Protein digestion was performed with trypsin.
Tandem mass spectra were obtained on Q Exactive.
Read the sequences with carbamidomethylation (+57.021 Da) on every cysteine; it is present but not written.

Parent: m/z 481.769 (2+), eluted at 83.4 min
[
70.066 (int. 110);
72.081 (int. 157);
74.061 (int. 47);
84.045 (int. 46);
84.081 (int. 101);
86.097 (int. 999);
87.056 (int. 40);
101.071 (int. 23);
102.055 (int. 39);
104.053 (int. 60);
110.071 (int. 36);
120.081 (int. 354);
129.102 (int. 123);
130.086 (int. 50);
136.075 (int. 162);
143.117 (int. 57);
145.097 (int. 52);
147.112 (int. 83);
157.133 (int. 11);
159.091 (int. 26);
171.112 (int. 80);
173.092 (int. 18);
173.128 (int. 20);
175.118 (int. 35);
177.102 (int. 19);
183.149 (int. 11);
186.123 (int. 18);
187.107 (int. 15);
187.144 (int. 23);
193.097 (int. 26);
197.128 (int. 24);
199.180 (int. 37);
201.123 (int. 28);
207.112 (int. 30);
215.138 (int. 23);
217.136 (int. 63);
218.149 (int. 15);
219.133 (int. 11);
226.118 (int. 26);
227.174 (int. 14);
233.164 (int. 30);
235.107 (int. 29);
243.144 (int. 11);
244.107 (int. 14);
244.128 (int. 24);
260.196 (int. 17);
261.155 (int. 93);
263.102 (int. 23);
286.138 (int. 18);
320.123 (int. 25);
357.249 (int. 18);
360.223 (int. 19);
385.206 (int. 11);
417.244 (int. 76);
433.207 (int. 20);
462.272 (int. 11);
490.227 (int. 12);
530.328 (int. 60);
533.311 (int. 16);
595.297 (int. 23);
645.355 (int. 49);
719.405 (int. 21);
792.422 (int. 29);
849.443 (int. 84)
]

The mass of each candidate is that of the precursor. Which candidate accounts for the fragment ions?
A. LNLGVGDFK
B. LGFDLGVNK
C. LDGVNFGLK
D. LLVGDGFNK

B.

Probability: 99%
Identified fragments: 147.112 y1 | 261.155 y2 | 360.223 y3 | 417.244 y4 | 530.328 y5 | 645.355 y6 | 792.422 y7 | 849.443 y8 | 171.112 b2 | 433.207 b4 | 129.102 y1-H2O | 130.086 y1-NH3 | 243.144 y2-H2O | 244.128 y2-NH3 | 143.117 a2 | 235.107 int FD-CO | 263.102 int FD | 286.138 int DLG | 320.123 int GFD | 385.206 int DLGV | 72.081 imm V | 84.081 imm K-NH3 | 86.097 imm L/I | 87.056 imm N | 120.081 imm F